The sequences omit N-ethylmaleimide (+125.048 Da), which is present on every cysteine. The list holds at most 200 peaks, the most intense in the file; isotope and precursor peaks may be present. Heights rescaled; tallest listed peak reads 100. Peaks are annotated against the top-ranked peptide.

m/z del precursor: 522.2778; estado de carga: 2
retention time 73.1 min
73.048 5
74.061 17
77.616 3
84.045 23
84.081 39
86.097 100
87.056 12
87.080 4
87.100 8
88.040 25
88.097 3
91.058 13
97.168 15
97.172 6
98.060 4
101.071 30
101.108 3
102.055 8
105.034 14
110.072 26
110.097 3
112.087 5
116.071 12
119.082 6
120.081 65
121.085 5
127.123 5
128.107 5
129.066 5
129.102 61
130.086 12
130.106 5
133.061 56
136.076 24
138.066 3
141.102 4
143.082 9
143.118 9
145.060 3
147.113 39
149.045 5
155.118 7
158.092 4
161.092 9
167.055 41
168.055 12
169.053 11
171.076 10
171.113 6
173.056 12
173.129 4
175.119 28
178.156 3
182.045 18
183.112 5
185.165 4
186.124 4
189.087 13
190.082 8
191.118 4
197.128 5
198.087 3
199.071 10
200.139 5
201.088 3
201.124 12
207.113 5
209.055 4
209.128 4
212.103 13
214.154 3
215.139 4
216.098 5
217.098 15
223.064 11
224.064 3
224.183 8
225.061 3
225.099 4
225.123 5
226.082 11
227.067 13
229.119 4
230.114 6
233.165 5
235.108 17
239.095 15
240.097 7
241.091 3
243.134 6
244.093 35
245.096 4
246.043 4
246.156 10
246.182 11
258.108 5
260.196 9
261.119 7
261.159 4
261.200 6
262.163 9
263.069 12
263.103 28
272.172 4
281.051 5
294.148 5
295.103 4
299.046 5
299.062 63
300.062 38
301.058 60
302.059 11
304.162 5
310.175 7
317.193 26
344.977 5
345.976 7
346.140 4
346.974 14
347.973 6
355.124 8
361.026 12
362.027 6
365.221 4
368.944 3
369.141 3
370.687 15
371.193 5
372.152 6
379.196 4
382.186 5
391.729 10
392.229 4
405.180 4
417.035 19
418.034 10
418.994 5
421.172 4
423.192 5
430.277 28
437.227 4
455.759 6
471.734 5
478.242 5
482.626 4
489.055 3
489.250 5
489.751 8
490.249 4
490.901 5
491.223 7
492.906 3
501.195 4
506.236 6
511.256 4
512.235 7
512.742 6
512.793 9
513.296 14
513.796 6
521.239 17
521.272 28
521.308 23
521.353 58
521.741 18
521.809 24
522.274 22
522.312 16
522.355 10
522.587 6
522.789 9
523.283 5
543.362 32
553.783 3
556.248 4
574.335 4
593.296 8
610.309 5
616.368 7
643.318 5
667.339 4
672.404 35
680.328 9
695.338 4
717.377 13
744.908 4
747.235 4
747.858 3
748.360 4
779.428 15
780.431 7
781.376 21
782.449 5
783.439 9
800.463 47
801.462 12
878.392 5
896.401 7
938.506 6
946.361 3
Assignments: 175.119 = y1 +R | 246.156 = y2 +A | 317.193 = y3 +A | 430.277 = y4 +L | 543.362 = y5 +L | 672.404 = y6 +E | 800.463 = y7 +Q | 244.093 = b2 +DQ | 372.152 = b3 +Q | 501.195 = b4 +E | 158.092 = y1-NH3 | 782.449 = y7-H2O | 783.439 = y7-NH3 | 391.729 = y7-H2O²⁺ | 455.759 = y8-H2O²⁺ | 226.082 = b2-H2O | 227.067 = b2-NH3 | 355.124 = b3-NH3 | 781.376 = b7-NH3 | 88.040 = a1 | 216.098 = a2 | 522.274 = precursor²⁺ | 371.193 = internal QEL | 84.045 = E-H2O immonium | 86.097 = L/I immonium | 101.071 = Q immonium | 102.055 = E immonium | 112.087 = R-NH3 immonium | 87.100 = L/I immonium+i | 245.096 = b2+i | 392.229 = y7-H2O²⁺+i | 801.462 = y7+i
ID: DQQELLAAR
Confidence in the match: 99%
Modified residues: none; Formula: C43H74N14O16; Precursor mass error: +0.3 ppm; Intensity explained: 25%; Neutral mass: 1042.541 Da; Stretches of unproven order: D1-Q2

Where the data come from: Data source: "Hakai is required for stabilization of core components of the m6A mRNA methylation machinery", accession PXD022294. Derived from Drosophila melanogaster. Experimental condition: strain: S2R+; material: cells; genotype: control knockdown (lacZ dsRNA). Digestion was done with trypsin. For these measurements the instrument was Q Exactive Plus and fragmentation was done by HCD.